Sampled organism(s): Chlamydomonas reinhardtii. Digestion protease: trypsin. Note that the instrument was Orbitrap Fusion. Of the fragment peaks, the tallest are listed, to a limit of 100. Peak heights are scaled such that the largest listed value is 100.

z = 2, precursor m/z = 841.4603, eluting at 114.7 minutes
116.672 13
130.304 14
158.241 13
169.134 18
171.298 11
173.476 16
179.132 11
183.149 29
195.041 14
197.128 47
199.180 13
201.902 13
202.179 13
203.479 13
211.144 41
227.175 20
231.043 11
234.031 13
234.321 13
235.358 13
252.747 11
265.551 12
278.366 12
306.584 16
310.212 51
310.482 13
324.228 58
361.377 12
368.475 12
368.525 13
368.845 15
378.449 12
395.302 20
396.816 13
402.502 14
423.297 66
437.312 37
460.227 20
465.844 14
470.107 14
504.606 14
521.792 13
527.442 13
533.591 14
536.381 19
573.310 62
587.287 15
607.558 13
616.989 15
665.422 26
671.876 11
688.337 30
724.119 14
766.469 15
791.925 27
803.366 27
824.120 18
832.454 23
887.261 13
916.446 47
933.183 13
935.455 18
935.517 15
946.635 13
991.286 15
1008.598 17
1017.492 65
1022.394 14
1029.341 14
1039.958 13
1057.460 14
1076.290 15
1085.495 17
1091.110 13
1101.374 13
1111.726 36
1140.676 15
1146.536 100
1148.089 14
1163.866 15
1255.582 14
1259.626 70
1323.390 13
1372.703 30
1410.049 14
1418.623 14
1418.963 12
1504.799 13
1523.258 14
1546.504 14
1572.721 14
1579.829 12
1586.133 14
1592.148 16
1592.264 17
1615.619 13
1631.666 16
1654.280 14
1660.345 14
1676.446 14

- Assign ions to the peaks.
  y4 (460.227) | y5 +L (573.310) | y6 +D (688.337) | y7 +D (803.366) | y8 +I (916.446) | y9 +T (1017.492) | y10 +E (1146.536) | y11 +L (1259.626) | y12 +L (1372.703) | y14(2+) +PI (791.925) | b2 +VP (197.128) | b3 +I (310.212) | b4 +L (423.297) | b5 +L (536.381) | b6 +E (665.422) | b7 +T (766.469) | a2 (169.134) | a4 (395.302) | precursor-H2O(2+) (832.454) | int(PIL) (324.228) | int(PILL) (437.312)

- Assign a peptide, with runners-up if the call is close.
  1. VPILLETIDDLGNNR - confident, 99%

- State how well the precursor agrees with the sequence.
  The theoretical value, m/z 841.4596, yields a relative error of +0.8 ppm.

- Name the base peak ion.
  m/z 1146.536 is identified as y10, representing the last 10 residues (ETIDDLGNNR), charge 1+.